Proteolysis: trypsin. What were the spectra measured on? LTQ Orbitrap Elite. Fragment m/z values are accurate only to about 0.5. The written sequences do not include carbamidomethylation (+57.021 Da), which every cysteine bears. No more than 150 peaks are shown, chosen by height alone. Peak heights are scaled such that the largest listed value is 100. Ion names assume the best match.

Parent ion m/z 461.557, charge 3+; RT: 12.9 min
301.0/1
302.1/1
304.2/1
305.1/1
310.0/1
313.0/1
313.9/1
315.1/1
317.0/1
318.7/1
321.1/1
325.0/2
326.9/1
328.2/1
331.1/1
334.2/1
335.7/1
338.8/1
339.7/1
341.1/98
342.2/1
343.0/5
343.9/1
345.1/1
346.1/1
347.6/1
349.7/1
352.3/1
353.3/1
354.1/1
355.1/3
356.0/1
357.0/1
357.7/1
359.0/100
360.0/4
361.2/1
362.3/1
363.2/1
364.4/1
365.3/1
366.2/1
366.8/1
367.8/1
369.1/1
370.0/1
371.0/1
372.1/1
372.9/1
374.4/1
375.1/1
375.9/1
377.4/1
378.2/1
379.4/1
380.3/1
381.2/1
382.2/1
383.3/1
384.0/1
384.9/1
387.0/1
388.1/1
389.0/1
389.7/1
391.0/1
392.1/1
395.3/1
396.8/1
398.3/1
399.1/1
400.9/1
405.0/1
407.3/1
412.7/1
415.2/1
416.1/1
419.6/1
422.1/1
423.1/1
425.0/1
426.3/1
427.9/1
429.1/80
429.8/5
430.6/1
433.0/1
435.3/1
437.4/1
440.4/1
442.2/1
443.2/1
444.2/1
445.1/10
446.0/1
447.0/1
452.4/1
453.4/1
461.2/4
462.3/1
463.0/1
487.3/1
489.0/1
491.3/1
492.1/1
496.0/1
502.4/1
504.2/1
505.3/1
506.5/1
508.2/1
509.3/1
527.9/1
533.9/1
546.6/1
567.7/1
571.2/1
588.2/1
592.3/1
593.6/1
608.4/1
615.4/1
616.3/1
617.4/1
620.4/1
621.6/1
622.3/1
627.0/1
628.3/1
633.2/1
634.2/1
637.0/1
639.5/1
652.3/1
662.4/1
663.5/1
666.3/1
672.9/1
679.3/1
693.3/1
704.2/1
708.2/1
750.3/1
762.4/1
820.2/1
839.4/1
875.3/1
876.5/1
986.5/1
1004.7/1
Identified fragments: {"429.1": "y7-18^2+"}
Match: LQHELEEAEER
Match probability: 0.85
Other possibilities: none close
Modified residues: none
Elemental formula: C57H91N17O23
Monoisotopic mass: 1381.6474 Da
Stretches of unproven order: L1-R11